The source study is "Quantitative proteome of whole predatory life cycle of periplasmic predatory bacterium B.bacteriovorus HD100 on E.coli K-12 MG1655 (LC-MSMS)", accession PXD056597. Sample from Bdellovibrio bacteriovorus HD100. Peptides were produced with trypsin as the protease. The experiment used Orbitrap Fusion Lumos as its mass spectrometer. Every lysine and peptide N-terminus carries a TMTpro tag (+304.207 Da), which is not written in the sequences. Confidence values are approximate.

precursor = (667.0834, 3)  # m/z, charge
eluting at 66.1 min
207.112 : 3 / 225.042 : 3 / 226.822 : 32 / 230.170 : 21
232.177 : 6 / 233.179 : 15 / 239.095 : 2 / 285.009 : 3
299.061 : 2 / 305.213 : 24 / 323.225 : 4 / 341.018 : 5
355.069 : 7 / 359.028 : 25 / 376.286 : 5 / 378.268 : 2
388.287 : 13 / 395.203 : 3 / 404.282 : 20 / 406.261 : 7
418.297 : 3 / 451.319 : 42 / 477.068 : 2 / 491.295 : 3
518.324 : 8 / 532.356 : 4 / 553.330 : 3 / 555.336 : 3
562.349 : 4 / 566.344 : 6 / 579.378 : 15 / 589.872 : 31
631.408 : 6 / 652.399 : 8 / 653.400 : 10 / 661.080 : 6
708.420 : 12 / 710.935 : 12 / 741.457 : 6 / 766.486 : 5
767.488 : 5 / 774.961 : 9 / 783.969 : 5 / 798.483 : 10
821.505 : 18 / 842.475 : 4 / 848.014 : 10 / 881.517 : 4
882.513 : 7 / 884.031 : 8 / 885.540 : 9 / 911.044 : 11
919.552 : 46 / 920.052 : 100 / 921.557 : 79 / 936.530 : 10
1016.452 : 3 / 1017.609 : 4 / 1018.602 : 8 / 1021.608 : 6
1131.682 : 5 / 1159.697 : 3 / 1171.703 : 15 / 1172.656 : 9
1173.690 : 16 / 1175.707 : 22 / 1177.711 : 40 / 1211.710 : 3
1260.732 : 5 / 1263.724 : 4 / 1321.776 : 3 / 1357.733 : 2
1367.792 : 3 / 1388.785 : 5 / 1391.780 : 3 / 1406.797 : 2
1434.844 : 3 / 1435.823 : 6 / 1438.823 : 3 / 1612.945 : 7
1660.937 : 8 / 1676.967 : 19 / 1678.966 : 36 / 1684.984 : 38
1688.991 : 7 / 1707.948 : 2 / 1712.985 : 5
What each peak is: whole tag (305.213); a1 (376.286); b1 (404.282); y1 (451.319); b2 (518.324); b4^2 (532.356); y2-NH3 (562.349); y2 (579.378); b5^2 (589.872); b3 (631.408); p-H2O^3 (661.080); y3 (708.420); b7^2 (710.935); y7^2 (741.457); b8^2 (774.961); y8^2 (798.483); y4 (821.505); y5 (936.530)
Possible identities: {"VNLKDLEQK": "99%"}
Monoisotopic mass: 1998.2295 Da
Share of listed intensity explained: 24%
Backbone bonds with an ion: 8 of 8
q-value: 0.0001
Protein: Glutathione S-transferase family protein (Bd2066, Q6MLE5)
Residues: 67-75
Order taken from the database: none